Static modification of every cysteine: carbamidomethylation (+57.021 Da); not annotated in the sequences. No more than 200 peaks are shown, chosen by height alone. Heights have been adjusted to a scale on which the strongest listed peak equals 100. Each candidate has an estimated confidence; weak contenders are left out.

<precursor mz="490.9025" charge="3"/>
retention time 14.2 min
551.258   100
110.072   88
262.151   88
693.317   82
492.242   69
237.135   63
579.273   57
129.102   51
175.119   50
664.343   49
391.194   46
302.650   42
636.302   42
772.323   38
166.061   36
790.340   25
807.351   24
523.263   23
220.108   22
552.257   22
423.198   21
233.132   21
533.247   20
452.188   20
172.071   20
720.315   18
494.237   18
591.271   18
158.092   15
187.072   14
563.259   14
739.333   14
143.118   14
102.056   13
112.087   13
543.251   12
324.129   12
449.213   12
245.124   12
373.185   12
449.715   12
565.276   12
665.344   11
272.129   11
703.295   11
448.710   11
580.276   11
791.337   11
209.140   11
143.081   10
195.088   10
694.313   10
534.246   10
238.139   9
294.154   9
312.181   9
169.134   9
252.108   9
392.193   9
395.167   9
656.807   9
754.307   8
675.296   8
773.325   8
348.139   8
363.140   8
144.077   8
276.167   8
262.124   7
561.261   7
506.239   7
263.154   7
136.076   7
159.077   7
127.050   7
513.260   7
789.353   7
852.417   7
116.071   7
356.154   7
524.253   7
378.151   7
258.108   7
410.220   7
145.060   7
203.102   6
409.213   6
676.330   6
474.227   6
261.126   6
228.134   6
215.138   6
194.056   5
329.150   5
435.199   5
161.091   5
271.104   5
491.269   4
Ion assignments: 175.119 -> y1; 262.151 -> y2; 391.194 -> y3; 579.273 -> y5; 636.302 -> y6; 693.317 -> y7; 237.135 -> b2; 294.154 -> b3; 423.198 -> b4; 494.237 -> b5; 551.258 -> b6; 664.343 -> b7; 158.092 -> y1-17; 245.124 -> y2-17; 373.185 -> y3-18; 474.227 -> y4-18; 561.261 -> y5-18; 789.353 -> y8-18; 790.340 -> y8-17; 533.247 -> b6-18; 209.140 -> a2; 523.263 -> a6; 127.050 -> internal-GS-18; 144.077 -> internal-NG-28; 145.060 -> internal-GS; 159.077 -> internal-GE-28; 172.071 -> internal-NG; 187.072 -> internal-GE; 195.088 -> internal-HG; 228.134 -> internal-LN; 258.108 -> internal-GEA; 324.129 -> internal-HGE; 395.167 -> internal-HGEA; 102.056 -> imm. E; 110.072 -> imm. H; 112.087 -> imm. R-17; 238.139 -> b2+i; 263.154 -> y2+i; 392.193 -> y3+i; 534.246 -> b6-18+i; 552.257 -> b6+i; 580.276 -> y5+i; 665.344 -> b7+i; 791.337 -> y8-17+i
Call: VHGEAGLNGGSTESR [near certain, 99%]
Mods: none | Elemental formula: C58H95N21O24 | Monoisotopic mass: 1469.6859 Da | Error: -0.1 ppm | Protein: Carnitine O palmitoyltransferase 2 (EmuJ_001061200, A0A068YDP1) | Location: 448-462 | Observed mass: 1469.686 Da | Residues the ladder does not order: V1-H2, S11-T12

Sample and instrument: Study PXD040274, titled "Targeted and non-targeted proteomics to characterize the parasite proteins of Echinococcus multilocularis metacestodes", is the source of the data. The sample comes from Echinococcus multilocularis. Recorded for this sample: material: metacestode vesicle tissue; method: nanoLC C18, Q Exactive, data-dependent label-free. Digestion: trypsin. Fragmentation type: HCD.